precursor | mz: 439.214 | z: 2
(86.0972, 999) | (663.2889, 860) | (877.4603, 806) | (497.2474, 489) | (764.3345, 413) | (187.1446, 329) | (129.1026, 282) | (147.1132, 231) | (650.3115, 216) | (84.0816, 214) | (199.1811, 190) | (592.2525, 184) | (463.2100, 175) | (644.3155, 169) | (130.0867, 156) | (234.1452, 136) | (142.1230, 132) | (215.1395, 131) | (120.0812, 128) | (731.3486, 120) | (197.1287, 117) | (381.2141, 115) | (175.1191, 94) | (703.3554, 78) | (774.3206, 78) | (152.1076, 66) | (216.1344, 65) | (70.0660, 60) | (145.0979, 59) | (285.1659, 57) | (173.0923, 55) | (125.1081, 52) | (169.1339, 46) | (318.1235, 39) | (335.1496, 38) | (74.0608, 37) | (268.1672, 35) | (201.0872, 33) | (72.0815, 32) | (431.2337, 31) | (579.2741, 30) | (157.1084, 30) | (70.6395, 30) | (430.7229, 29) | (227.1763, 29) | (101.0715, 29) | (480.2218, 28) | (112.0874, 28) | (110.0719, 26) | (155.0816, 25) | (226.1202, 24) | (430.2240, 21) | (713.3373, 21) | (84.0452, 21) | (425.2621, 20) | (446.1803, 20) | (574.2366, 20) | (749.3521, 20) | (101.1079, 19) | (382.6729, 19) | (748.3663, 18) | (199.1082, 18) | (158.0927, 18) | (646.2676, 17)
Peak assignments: 175.1191: y_1, 335.1496: y_2, 463.2100: y_3, 592.2525: y_4, 663.2889: y_5, 764.3345: y_6, 382.6729: y_6(2+), 215.1395: b_2, 157.1084: y_1-H2O, 158.0927: y_1-NH3, 318.1235: y_2-NH3, 446.1803: y_3-NH3, 574.2366: y_4-H2O, 646.2676: y_5-NH3, 197.1287: b_2-H2O, 268.1672: b_3-H2O, 187.1446: a_2, 145.0979: int(TA-CO), 155.0816: int(TA-H2O), 173.0923: int(TA), 201.0872: int(AE), 74.0608: imm(T), 84.0452: imm(E-H2O), 86.0972: imm(L/I), 101.0715: imm(Q), 112.0874: imm(R-NH3)
Candidate: LTAEQC[Carbamidomethyl]R
Confidence: almost certain, 99%
Matched intensity: 47%
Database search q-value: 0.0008
Measured neutral mass: 876.413 Da

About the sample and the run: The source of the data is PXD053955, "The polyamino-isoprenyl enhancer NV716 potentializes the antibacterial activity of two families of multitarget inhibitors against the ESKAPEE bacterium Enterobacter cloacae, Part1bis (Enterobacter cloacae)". In terms of species, the sample is from Enterobacter cloacae. Proteins were digested with trypsin. Mass spectrometer: Q Exactive Plus. Fragments with a clear isotope pattern were recalculated as singly charged ions.